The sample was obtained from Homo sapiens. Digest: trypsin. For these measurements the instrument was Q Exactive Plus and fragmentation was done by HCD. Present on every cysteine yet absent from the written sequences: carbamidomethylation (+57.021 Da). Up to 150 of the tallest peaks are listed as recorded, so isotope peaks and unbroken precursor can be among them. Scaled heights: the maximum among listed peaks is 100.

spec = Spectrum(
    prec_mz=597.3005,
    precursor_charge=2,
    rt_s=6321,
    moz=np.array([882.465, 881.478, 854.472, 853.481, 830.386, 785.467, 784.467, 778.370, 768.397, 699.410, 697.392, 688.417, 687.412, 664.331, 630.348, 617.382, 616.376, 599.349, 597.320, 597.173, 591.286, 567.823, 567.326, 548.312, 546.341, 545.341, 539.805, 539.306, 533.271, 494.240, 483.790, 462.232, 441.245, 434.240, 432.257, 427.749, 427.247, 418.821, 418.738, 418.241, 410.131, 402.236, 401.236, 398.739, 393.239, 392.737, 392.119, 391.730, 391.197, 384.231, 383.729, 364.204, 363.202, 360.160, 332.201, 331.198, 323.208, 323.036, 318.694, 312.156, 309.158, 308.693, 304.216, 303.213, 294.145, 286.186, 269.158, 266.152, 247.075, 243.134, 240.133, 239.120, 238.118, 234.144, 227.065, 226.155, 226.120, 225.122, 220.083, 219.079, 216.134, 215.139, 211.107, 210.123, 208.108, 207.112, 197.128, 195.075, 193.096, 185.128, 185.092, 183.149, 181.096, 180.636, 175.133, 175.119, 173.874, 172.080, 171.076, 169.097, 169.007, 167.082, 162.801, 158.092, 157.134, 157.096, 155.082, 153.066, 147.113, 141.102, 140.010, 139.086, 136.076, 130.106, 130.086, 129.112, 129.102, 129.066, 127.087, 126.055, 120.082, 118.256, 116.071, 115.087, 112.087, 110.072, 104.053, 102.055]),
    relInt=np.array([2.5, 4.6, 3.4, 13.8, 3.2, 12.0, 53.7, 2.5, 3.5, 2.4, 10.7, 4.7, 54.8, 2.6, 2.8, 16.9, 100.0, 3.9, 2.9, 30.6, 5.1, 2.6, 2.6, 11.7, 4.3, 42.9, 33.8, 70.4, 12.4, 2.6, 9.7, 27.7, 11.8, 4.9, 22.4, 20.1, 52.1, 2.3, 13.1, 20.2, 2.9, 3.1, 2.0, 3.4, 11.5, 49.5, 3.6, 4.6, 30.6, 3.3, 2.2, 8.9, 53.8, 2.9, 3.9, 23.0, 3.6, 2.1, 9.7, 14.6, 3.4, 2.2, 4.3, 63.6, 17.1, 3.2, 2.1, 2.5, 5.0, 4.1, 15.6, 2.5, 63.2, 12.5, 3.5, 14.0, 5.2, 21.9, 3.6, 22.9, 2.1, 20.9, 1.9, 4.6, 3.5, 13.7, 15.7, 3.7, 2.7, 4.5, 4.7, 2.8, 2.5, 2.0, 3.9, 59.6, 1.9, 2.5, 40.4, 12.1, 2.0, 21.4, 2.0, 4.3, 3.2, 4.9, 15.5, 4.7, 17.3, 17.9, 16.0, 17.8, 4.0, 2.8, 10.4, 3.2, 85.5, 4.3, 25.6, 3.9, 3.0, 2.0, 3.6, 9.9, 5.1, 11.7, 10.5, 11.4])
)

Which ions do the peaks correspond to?
175.119 -> y1 | 303.213 -> y2 | 432.257 -> y3 | 545.341 -> y4 | 616.376 -> y5 | 308.693 -> y5++ | 687.412 -> y6 | 784.467 -> y7 | 392.737 -> y7++ | 243.134 -> b2 | 410.131 -> b3 | 158.092 -> y1-NH3 | 286.186 -> y2-NH3 | 599.349 -> y5-NH3 | 383.729 -> y7-H2O++ | 853.481 -> y8-H3PO4 | 427.247 -> y8-H3PO4++ | 483.790 -> y9-H3PO4++ | 225.122 -> b2-H2O | 312.156 -> b3-H3PO4 | 392.119 -> b3-H2O | 102.055 -> a1 | 215.139 -> a2 | 548.312 -> precursor-H3PO4++ | 141.102 -> internal PA-CO | 157.134 -> internal AL-CO | 169.097 -> internal PA | 185.128 -> internal AL | 240.133 -> internal PAA | 112.087 -> imm. R-NH3 | 129.112 -> imm. R | 304.216 -> y2 isotope | 393.239 -> y7++ isotope | 427.749 -> y8-H3PO4++ isotope | 546.341 -> y4 isotope | 617.382 -> y5 isotope | 688.417 -> y6 isotope | 785.467 -> y7 isotope

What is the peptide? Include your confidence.
ELS[Phospho]PAALEKR [near certain, 99%]